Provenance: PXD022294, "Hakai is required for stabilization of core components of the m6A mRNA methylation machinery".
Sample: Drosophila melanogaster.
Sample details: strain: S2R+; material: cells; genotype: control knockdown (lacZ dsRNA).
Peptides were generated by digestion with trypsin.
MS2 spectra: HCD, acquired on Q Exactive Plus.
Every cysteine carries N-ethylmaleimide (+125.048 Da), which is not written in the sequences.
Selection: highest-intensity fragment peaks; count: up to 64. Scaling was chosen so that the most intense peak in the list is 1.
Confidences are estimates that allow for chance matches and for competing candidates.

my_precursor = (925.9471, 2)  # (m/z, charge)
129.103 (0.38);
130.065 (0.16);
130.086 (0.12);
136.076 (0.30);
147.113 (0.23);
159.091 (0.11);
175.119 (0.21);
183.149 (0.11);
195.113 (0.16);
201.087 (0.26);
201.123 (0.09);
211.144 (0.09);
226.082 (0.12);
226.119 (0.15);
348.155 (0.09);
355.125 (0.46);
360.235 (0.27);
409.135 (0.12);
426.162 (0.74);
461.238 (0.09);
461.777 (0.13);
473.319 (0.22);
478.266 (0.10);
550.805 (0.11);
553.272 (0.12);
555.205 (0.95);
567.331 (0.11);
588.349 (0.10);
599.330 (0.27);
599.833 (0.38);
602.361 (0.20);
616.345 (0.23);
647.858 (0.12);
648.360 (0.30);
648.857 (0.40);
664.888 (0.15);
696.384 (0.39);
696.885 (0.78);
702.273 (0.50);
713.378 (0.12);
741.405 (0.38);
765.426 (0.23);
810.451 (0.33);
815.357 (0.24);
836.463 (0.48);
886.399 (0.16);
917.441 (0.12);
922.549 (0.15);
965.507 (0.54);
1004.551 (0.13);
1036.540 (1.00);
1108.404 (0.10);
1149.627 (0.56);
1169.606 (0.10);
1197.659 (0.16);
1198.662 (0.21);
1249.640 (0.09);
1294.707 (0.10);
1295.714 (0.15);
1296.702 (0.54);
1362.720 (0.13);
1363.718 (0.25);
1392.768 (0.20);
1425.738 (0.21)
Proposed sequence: [Gln->pyro-Glu]-QNEAEFLAEAYEIGRK (99%)
Formula: C82H123N21O28 | Theoretical neutral mass: 1849.8846 Da | Explained intensity: 59% | Backbone bonds with an ion: 13 of 15 | Neutral mass: 1849.880 Da
Fragment matches: y1-H2O = 129.103, y1-NH3 = 130.086, imm(Y) = 136.076, y1 = 147.113, EA internal = 201.087, b2 = 226.082, AEF internal = 348.155, b3 = 355.125, y3 = 360.235, b4-NH3 = 409.135, b4 = 426.162, AEFL internal = 461.238, y4 = 473.319, b5 = 555.205, y5 = 602.361, y11++ = 648.857, b6 = 702.273, y12++ = 713.378, y6 = 765.426, b7 = 815.357, y7 = 836.463, b8 = 886.399, parent-NH3++ = 917.441, y8 = 965.507, y9 = 1036.540, y10 = 1149.627, y11 = 1296.702, y12 = 1425.738